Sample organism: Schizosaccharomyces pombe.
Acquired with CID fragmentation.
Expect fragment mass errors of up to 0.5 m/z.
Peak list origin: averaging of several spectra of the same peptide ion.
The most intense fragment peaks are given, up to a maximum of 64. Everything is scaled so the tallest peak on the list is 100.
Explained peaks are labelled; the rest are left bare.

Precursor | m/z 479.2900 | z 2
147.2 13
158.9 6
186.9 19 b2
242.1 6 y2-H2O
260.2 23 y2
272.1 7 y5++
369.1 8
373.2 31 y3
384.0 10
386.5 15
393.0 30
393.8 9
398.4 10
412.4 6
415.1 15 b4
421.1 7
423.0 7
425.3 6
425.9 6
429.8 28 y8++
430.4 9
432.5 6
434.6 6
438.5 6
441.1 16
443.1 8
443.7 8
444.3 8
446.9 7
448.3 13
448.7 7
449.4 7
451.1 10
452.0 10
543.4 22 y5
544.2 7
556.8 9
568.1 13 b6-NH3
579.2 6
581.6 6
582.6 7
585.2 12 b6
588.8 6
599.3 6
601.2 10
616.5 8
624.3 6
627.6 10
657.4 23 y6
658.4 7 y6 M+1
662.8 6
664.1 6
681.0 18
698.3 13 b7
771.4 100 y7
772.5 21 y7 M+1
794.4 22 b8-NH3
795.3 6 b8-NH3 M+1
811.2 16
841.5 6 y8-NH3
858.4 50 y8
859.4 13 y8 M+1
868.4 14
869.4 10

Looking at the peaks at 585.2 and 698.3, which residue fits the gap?
Gap 113.1: leucine or isoleucine (L/I), residue mass 113.1.

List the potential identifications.
VSNNAVIIK
Match probability: 99%
Other candidates: none

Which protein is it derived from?
Zinc-type alcohol dehydrogenase-like protein PB24D3.08c (SPAPB24D3.08c, Q9C0Y6), residues 2 to 10.

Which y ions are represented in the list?
y2, y3, y5, y6, y7 and y8.

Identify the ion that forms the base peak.
That peak, m/z 771.4, is y7: the last 7 residues (NNAVIIK), charge 1+.